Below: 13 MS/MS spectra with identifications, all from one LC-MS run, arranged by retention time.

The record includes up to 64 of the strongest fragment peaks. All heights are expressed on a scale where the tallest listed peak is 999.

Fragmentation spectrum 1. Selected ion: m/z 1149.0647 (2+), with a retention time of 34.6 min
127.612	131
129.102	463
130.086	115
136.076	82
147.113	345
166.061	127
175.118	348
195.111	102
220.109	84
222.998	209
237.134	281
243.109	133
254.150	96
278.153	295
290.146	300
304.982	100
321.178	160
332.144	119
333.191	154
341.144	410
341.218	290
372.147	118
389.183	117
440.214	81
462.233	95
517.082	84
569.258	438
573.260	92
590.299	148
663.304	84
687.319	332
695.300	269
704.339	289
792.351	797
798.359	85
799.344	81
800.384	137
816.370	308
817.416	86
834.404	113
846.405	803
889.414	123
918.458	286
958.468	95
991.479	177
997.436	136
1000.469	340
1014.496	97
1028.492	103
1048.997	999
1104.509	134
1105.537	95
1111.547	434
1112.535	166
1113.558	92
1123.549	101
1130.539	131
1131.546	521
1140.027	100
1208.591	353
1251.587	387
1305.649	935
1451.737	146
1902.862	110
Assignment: AKPPPGGEQEPPPPAPQDVEMK selected as M+1, probability 90%
PTMs: none
Peak labels:
- 147.113: y(1)
- 278.153: y(2)
- 846.405: y(7)
- 1014.496: y(9)
- 1111.547: y(10)
- 1208.591: y(11)
- 1305.649: y(12)
- 1902.862: y(18)
- 1000.469: y(19)^2
- 1048.997: y(20)^2
- 991.479: b(10)
- 129.102: y(1)-H2O
- 130.086: y(1)-NH3
- 389.183: y(3)-H2O
- 341.144: internal PQD
- 440.214: internal PQDV
- 569.258: internal PQDVE

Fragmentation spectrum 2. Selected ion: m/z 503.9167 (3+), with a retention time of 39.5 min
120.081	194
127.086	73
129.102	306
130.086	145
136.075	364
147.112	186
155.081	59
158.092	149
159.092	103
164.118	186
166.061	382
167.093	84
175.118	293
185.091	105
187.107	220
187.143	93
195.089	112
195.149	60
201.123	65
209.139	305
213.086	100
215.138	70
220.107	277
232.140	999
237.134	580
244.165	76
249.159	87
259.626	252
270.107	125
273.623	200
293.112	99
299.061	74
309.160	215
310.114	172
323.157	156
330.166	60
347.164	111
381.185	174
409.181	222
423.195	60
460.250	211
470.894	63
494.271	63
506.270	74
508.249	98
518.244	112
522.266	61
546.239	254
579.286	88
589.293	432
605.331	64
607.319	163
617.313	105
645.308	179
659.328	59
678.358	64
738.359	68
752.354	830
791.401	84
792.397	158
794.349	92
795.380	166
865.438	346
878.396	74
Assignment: VHVDGHLYELDGR, probability 99%
PTMs: none
Specificity: one end was not made by the enzyme
Peak labels:
- 175.118: y(1)
- 232.140: y(2)
- 347.164: y(3)
- 460.250: y(4)
- 589.293: y(5)
- 752.354: y(6)
- 865.438: y(7)
- 470.894: y(12)^3
- 237.134: b(2)
- 508.249: b(5)
- 645.308: b(6)
- 323.157: b(6)^2
- 158.092: y(1)-NH3
- 209.139: a(2)
- 617.313: a(6)
- 167.093: internal GH-CO
- 195.089: internal GH
- 293.112: internal YE
- 310.114: internal DGH
- 409.181: internal HVDG
- 423.195: internal DGHL
- 136.075: immonium Y

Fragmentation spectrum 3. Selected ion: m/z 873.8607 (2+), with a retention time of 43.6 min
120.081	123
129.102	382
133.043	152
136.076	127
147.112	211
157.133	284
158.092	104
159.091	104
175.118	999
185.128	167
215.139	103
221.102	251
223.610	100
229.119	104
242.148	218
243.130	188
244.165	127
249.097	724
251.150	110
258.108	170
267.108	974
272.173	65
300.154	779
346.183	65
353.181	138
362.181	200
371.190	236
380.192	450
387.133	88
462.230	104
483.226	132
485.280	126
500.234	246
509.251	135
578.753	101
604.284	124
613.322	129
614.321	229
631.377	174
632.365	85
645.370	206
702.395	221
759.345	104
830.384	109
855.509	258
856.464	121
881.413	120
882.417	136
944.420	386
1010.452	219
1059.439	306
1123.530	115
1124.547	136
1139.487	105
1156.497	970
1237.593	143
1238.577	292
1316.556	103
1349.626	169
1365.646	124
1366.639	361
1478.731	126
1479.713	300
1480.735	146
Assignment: AIDMC(+57.02)PN(+0.98)NASYYGNR, probability 98%
PTMs: carbamidomethylation on C5 and deamidation on N7
Peak labels:
- 175.118: y(1)
- 346.183: y(3)
- 509.251: y(4)
- 759.345: y(6)
- 830.384: y(7)
- 944.420: y(8)
- 1059.439: y(9)
- 1156.497: y(10)
- 578.753: y(10)^2
- 185.128: b(2)
- 300.154: b(3)
- 158.092: y(1)-NH3
- 157.133: a(2)
- 133.043: immonium C(cam)
- 136.076: immonium Y

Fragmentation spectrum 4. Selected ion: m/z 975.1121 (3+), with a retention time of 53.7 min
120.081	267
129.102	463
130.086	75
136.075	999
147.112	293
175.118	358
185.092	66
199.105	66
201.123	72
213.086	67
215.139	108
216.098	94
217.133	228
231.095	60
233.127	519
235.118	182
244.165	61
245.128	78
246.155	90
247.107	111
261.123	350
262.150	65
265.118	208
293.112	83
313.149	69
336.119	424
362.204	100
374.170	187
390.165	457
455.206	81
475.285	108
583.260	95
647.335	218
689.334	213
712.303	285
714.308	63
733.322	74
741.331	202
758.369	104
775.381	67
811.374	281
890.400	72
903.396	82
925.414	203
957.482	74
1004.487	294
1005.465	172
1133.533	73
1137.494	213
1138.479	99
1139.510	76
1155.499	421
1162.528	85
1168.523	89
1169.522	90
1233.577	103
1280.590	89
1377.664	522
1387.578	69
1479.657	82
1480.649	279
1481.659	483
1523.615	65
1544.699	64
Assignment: SMVHQEVNTEPYEPFETQQGDLSQK selected as M+2, probability 99%
PTMs: none
Peak labels:
- 147.112: y(1)
- 362.204: y(3)
- 475.285: y(4)
- 647.335: y(6)
- 775.381: y(7)
- 1004.487: y(9)
- 1133.533: y(10)
- 1280.590: y(11)
- 1377.664: y(12)
- 689.334: y(12)^2
- 455.206: b(4)
- 583.260: b(5)
- 712.303: b(6)
- 811.374: b(7)
- 925.414: b(8)
- 1155.499: b(10)
- 129.102: y(1)-H2O
- 130.086: y(1)-NH3
- 758.369: y(7)-NH3
- 1137.494: b(10)-H2O
- 1138.479: b(10)-NH3
- 201.123: internal LS
- 213.086: internal TE-H2O
- 216.098: internal NT
- 217.133: internal PF-CO
- 231.095: internal TE
- 233.127: internal PY-CO
- 245.128: internal PF
- 261.123: internal PY
- 265.118: internal YE-CO
- 293.112: internal YE
- 374.170: internal EPF
- 390.165: internal EPY
- 120.081: immonium F
- 136.075: immonium Y

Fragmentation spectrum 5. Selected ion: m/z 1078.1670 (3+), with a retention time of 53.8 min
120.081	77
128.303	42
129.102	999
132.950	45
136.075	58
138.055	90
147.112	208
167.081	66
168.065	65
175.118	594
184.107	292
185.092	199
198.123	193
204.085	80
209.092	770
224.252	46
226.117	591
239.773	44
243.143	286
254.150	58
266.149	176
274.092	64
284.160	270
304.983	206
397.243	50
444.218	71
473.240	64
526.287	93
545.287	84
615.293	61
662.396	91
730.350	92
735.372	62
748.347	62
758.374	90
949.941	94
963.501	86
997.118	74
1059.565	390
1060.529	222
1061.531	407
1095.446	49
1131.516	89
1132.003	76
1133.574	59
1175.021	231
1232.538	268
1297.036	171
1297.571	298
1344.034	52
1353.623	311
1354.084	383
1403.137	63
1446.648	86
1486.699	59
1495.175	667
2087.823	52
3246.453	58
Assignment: NKPSVLEDSSFEGAEGDRPEVTESINPGDR selected as M+1, probability 90%
PTMs: none
Peak labels:
- 175.118: y(1)
- 444.218: y(4)
- 758.374: y(7)
- 735.372: y(13)^2
- 949.941: y(18)^2
- 1131.516: y(21)^2
- 1175.021: y(22)^2
- 1232.538: y(23)^2
- 1353.623: y(25)^2
- 1403.137: y(26)^2
- 1446.648: y(27)^2
- 1495.175: y(28)^2
- 997.118: y(28)^3
- 243.143: b(2)
- 526.287: b(5)
- 226.117: b(2)-NH3
- 266.149: internal PSV-H2O
- 284.160: internal PSV
- 397.243: internal PSVL
- 120.081: immonium F

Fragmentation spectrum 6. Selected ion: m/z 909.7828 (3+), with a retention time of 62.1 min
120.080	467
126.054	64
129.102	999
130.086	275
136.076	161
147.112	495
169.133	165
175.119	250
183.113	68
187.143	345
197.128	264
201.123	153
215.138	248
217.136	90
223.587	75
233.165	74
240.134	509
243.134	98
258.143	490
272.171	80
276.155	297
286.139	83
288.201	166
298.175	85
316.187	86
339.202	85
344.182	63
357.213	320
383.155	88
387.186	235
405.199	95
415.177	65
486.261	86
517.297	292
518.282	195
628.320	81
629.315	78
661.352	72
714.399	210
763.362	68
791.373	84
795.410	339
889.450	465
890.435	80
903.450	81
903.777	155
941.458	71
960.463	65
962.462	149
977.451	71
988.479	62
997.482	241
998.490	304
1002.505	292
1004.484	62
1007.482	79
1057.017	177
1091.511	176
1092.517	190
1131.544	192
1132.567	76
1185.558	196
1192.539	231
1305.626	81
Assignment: EKVWAHYEERPVEEVMPVLEEK selected as M+1, probability 99%
PTMs: none
Peak labels:
- 147.112: y(1)
- 276.155: y(2)
- 405.199: y(3)
- 518.282: y(4)
- 714.399: y(6)
- 988.479: y(16)^2
- 1057.017: y(17)^2
- 1092.517: y(18)^2
- 1185.558: y(19)^2
- 258.143: b(2)
- 357.213: b(3)
- 941.458: b(15)^2
- 129.102: y(1)-H2O
- 130.086: y(1)-NH3
- 387.186: y(3)-H2O
- 240.134: b(2)-H2O
- 339.202: b(3)-H2O
- 903.450: p-H2O^3
- 903.777: p-NH3^3
- 136.076: immonium Y

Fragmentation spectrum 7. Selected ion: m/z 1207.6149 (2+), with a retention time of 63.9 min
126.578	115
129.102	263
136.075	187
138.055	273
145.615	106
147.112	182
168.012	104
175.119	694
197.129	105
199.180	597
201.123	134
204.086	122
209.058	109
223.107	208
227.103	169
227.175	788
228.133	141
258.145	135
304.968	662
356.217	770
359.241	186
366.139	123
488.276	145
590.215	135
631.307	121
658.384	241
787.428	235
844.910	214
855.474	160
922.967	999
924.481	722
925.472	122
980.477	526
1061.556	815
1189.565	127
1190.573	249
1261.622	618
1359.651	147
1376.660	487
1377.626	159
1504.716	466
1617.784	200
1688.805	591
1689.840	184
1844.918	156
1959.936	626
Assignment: LLEVN(+0.98)GVALQDAEHHEAVEALR, probability 90%
PTMs: deamidation on N5
Peak labels:
- 175.119: y(1)
- 359.241: y(3)
- 488.276: y(4)
- 658.384: y(6)
- 787.428: y(7)
- 924.481: y(8)
- 1061.556: y(9)
- 1190.573: y(10)
- 1261.622: y(11)
- 631.307: y(11)^2
- 1376.660: y(12)
- 1504.716: y(13)
- 1617.784: y(14)
- 1688.805: y(15)
- 844.910: y(15)^2
- 1844.918: y(17)
- 922.967: y(17)^2
- 1959.936: y(18)
- 980.477: y(18)^2
- 227.175: b(2)
- 356.217: b(3)
- 1359.651: y(12)-NH3
- 199.180: a(2)
- 228.133: internal GVA

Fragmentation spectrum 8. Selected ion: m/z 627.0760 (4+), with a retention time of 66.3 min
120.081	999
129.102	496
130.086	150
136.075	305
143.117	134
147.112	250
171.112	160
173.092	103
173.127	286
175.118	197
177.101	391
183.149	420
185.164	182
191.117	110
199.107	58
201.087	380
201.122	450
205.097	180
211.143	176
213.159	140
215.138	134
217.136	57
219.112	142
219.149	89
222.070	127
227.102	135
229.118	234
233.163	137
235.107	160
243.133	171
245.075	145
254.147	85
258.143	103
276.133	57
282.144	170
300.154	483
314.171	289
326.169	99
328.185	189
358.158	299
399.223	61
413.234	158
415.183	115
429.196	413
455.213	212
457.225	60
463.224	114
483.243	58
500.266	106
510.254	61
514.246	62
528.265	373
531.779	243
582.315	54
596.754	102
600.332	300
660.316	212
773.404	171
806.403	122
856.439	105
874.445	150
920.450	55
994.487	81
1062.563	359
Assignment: KSVTEDLTPIEDIPEVHPDLQK selected as M+2, probability 90%
PTMs: none
Peak labels:
- 147.112: y(1)
- 600.332: y(5)
- 1062.563: y(9)
- 531.779: y(9)^2
- 660.316: b(6)
- 773.404: b(7)
- 874.445: b(8)
- 129.102: y(1)-H2O
- 130.086: y(1)-NH3
- 258.143: y(2)-NH3
- 582.315: y(5)-H2O
- 199.107: b(2)-NH3
- 399.223: b(4)-NH3
- 528.265: b(5)-NH3
- 856.439: b(8)-H2O
- 326.169: internal DIP
- 358.158: internal EDL
- 455.213: internal PIED
- 463.224: internal PEVH

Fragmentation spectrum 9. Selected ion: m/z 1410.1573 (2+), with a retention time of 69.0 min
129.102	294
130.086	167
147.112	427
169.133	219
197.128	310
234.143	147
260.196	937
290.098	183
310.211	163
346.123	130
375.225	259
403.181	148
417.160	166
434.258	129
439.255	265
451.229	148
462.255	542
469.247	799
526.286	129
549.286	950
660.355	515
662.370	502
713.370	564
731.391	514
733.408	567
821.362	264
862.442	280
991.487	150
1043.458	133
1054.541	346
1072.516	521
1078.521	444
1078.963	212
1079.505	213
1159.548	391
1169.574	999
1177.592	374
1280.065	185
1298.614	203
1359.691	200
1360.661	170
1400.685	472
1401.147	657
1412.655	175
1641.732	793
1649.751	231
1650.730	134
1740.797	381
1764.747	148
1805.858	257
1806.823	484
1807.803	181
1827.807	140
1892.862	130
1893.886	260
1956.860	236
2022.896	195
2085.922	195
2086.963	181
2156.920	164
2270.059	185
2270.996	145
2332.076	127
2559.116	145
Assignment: SPQRPFPMIDENNDVSEEALSSDIK selected as M+1, probability 99%
PTMs: none
Peak labels:
- 147.112: y(1)
- 260.196: y(2)
- 375.225: y(3)
- 462.255: y(4)
- 549.286: y(5)
- 662.370: y(6)
- 733.408: y(7)
- 862.442: y(8)
- 991.487: y(9)
- 1078.521: y(10)
- 1177.592: y(11)
- 1649.751: y(15)
- 1764.747: y(16)
- 469.247: b(4)
- 713.370: b(6)
- 1054.541: b(9)
- 1169.574: b(10)
- 1298.614: b(11)
- 1412.655: b(12)
- 1641.732: b(14)
- 821.362: b(14)^2
- 1740.797: b(15)
- 1827.807: b(16)
- 1956.860: b(17)
- 2085.922: b(18)
- 1043.458: b(18)^2
- 2156.920: b(19)
- 1078.963: b(19)^2
- 2270.059: b(20)
- 2559.116: b(23)
- 1280.065: b(23)^2
- 129.102: y(1)-H2O
- 130.086: y(1)-NH3
- 2332.076: y(21)-H2O
- 1401.147: p-NH3^2
- 290.098: internal SSD
- 346.123: internal SEE
- 403.181: internal LSSD
- 417.160: internal SEEA

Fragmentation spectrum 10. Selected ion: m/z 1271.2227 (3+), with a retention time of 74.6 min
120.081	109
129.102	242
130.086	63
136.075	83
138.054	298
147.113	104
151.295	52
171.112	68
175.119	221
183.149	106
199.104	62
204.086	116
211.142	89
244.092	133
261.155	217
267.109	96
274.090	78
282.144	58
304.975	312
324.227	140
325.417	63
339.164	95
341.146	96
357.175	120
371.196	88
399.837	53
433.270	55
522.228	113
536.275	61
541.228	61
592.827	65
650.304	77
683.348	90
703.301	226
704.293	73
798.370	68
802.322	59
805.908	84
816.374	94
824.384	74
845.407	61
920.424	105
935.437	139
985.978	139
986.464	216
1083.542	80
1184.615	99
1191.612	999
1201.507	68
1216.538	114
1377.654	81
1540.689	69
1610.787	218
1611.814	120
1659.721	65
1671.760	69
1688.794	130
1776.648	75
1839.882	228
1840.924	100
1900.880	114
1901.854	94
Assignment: EGLGSNYLGGC(+57.02)SPTEEEEPDPTNLNVDHDFFQNK selected as M+2, probability 85%
PTMs: carbamidomethylation on C11
Peak labels:
- 147.113: y(1)
- 261.155: y(2)
- 536.275: y(4)
- 683.348: y(5)
- 798.370: y(6)
- 935.437: y(7)
- 1688.794: y(14)
- 1900.880: y(16)
- 357.175: b(4)
- 129.102: y(1)-H2O
- 130.086: y(1)-NH3
- 1671.760: y(14)-NH3
- 282.144: b(3)-H2O
- 339.164: b(4)-H2O
- 541.228: b(6)-NH3
- 703.301: b(7)-H2O
- 704.293: b(7)-NH3
- 120.081: immonium F
- 136.075: immonium Y

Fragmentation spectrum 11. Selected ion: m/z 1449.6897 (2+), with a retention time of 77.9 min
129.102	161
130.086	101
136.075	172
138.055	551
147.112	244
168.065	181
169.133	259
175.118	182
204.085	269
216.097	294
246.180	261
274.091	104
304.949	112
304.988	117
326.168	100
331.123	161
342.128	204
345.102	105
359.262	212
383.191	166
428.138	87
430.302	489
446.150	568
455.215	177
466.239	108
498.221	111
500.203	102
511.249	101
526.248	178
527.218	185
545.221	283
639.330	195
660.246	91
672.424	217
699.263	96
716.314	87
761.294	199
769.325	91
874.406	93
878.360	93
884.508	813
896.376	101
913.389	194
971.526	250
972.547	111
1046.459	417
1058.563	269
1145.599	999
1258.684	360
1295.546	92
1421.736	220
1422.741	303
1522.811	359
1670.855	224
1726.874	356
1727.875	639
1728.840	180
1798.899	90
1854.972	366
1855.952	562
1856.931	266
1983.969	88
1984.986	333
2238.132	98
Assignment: TNDDVDGPVEGAGFTYISSSPDEIALVK selected as M+2, probability 99%
PTMs: none
Peak labels:
- 147.112: y(1)
- 246.180: y(2)
- 359.262: y(3)
- 430.302: y(4)
- 672.424: y(6)
- 884.508: y(8)
- 971.526: y(9)
- 1058.563: y(10)
- 1145.599: y(11)
- 1258.684: y(12)
- 1421.736: y(13)
- 1522.811: y(14)
- 1726.874: y(16)
- 1854.972: y(18)
- 1983.969: y(19)
- 216.097: b(2)
- 331.123: b(3)
- 446.150: b(4)
- 545.221: b(5)
- 660.246: b(6)
- 913.389: b(9)
- 129.102: y(1)-H2O
- 130.086: y(1)-NH3
- 428.138: b(4)-H2O
- 527.218: b(5)-H2O
- 699.263: b(7)-H2O
- 896.376: b(9)-NH3
- 326.168: internal PVE
- 342.128: internal PDE
- 345.102: internal NDD
- 383.191: internal GPVE
- 455.215: internal PDEI
- 511.249: internal PVEGAG
- 526.248: internal PDEIA
- 639.330: internal PDEIAL
- 136.075: immonium Y
- 1422.741: y(13) iso1
- 1727.875: y(16) iso1
- 1984.986: y(19) iso1

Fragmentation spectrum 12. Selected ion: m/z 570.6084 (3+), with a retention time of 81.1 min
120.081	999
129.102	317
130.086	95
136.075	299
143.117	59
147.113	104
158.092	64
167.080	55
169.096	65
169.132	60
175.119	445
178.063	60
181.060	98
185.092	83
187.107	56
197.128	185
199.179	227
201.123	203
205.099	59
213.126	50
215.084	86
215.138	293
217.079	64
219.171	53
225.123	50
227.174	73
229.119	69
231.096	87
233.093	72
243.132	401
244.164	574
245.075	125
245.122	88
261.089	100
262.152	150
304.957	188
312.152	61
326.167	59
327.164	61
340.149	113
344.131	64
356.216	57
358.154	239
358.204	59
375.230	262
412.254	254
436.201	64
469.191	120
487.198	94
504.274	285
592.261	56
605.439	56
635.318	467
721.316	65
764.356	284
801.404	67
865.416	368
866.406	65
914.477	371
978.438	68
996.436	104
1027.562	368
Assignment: EDLELIMTEMEISR selected as M+1, probability 99%
PTMs: none
Peak labels:
- 175.119: y(1)
- 262.152: y(2)
- 375.230: y(3)
- 504.274: y(4)
- 635.318: y(5)
- 764.356: y(6)
- 865.416: y(7)
- 996.436: y(8)
- 245.075: b(2)
- 358.154: b(3)
- 487.198: b(4)
- 158.092: y(1)-NH3
- 245.122: y(2)-NH3
- 358.204: y(3)-NH3
- 978.438: y(8)-H2O
- 340.149: b(3)-H2O
- 469.191: b(4)-H2O
- 217.079: a(2)
- 356.216: internal LEL

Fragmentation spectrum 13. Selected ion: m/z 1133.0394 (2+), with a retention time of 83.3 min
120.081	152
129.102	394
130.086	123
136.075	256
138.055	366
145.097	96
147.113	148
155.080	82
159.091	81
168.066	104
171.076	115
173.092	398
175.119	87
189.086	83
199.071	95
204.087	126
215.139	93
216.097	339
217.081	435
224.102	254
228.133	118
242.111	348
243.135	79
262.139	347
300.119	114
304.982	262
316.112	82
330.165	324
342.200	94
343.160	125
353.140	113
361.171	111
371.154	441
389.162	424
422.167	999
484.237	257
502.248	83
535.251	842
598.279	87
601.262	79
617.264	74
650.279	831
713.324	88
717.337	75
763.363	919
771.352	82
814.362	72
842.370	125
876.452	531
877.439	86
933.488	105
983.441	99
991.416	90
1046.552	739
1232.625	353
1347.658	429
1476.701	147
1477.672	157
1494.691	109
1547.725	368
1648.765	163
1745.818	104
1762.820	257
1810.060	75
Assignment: ATSELNTAEDWGLILDIC(+57.02)DK selected as M+1, probability 99%
PTMs: carbamidomethylation on C18
Peak labels:
- 147.113: y(1)
- 262.139: y(2)
- 422.167: y(3)
- 535.251: y(4)
- 650.279: y(5)
- 763.363: y(6)
- 876.452: y(7)
- 1046.552: y(9)
- 1232.625: y(10)
- 1347.658: y(11)
- 1476.701: y(12)
- 1547.725: y(13)
- 1648.765: y(14)
- 1762.820: y(15)
- 173.092: b(2)
- 389.162: b(4)
- 502.248: b(5)
- 717.337: b(7)
- 129.102: y(1)-H2O
- 130.086: y(1)-NH3
- 1745.818: y(15)-NH3
- 155.080: b(2)-H2O
- 242.111: b(3)-H2O
- 371.154: b(4)-H2O
- 484.237: b(5)-H2O
- 598.279: b(6)-H2O
- 771.352: b(8)-NH3
- 145.097: a(2)
- 361.171: a(4)
- 171.076: internal TS-H2O
- 189.086: internal TS
- 199.071: internal SE-H2O
- 215.139: internal EL-CO
- 216.097: internal NT
- 217.081: internal SE
- 228.133: internal LN
- 243.135: internal EL
- 316.112: internal AED
- 330.165: internal SEL
- 342.200: internal ILD
- 159.091: immonium W

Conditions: Source organism: Mus musculus. Sample details: material: male germ cells; fraction: fraction 1. Proteolysis: trypsin. The instrument in this experiment was Q Exactive HF; ions were fragmented by HCD.